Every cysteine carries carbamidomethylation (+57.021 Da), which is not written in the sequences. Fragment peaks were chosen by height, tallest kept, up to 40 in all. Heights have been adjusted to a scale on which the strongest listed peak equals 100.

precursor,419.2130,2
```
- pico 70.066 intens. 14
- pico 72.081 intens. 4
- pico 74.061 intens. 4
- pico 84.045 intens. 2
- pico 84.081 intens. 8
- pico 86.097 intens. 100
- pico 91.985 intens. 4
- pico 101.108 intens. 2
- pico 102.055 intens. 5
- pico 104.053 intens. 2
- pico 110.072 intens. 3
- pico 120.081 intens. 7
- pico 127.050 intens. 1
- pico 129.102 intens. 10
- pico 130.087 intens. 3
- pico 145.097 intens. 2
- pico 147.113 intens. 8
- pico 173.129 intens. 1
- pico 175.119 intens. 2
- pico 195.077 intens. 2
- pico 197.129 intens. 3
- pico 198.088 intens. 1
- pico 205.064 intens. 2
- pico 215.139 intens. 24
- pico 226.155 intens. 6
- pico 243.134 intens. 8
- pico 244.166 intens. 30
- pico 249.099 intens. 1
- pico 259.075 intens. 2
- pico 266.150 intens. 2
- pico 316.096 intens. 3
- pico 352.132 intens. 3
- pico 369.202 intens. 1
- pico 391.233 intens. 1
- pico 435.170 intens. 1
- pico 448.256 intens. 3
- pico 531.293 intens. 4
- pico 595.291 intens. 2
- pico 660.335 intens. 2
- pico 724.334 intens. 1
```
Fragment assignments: [(86.097, "imm(L/I)"), (244.166, "y2"), (215.139, "a2"), (70.066, "imm(P)"), (129.102, "y1-18"), (147.113, "y1"), (84.081, "imm(K-17)"), (243.134, "b2"), (120.081, "imm(F)"), (226.155, "y2-18"), (102.055, "imm(E)"), (531.293, "y5-64"), (352.132, "M(+15.99)GF internal"), (448.256, "y4"), (130.087, "y1-17"), (205.064, "M(+15.99)G internal"), (660.335, "y6-64"), (84.045, "imm(E-18)"), (595.291, "y5"), (101.108, "imm(K)"), (104.053, "imm(M)"), (391.233, "y3"), (724.334, "y6")]
Ranking:
1. LEM(+15.99)GFPK - high
Modified residues: oxidation on M3
Elemental formula: C38H60N8O11S
Theoretical neutral mass: 836.4102 Da
Mass error: +1.5 ppm
Backbone bonds with an ion: 6 of 6
Neutral mass: 836.411 Da
Stretches of unproven order: none

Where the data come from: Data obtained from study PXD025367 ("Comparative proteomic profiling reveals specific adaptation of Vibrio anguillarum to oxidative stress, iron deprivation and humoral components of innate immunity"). Sample conditions: organism: Vibrio anguillarum. Proteins were proteolysed with trypsin. The measurements used Q Exactive as the mass spectrometer and HCD for fragmentation.